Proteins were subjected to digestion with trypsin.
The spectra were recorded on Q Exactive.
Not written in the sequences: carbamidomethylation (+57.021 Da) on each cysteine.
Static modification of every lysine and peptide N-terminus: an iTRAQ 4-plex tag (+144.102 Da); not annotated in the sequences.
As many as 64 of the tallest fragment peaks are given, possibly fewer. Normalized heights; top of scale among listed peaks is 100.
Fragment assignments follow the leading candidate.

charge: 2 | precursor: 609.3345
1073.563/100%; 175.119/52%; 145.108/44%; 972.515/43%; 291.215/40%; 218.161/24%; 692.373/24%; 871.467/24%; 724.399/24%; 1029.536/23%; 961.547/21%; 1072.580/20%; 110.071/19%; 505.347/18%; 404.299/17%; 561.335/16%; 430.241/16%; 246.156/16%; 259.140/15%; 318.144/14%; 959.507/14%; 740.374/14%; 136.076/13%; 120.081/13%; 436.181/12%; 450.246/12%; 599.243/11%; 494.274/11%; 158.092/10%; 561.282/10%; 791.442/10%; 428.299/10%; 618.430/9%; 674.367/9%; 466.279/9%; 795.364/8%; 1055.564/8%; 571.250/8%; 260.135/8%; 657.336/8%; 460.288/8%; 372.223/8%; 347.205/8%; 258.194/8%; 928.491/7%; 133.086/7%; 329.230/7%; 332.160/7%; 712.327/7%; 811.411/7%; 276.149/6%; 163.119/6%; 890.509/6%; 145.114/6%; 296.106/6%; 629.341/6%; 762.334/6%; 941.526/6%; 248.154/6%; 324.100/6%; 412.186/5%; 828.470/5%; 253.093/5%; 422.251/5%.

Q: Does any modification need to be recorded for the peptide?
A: The answer is no.

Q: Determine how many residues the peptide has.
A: The peptide has 9 residues.

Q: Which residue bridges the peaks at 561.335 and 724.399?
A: Gap 163.064: tyrosine (Y), residue mass 163.063.

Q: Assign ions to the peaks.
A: 175.12 (y1), 460.29 (y4), 561.34 (y5), 724.40 (y6), 871.47 (y7), 972.52 (y8), 246.16 (b1), 347.21 (b2), 494.27 (b3), 657.34 (b4), 158.09 (y1-NH3), 259.14 (y2-NH3), 372.22 (y3-NH3), 740.37 (b5-H2O), 811.41 (b6-H2O), 218.16 (a1), 466.28 (a3), 629.34 (a4), 412.19 (internal TFY), 120.08 (Imm-F), 136.08 (Imm-Y), 145.11 (tag ion)

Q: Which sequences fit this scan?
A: {"TTFYTALTR": "99%"}

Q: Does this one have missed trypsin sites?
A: No site was missed.

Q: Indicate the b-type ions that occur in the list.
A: b1, b2, b3 and b4.

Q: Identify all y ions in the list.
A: y1, y4, y5, y6, y7 and y8.

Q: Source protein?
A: Ran-binding protein 17 (Ranbp17, Q99NF8), residues 665 to 673.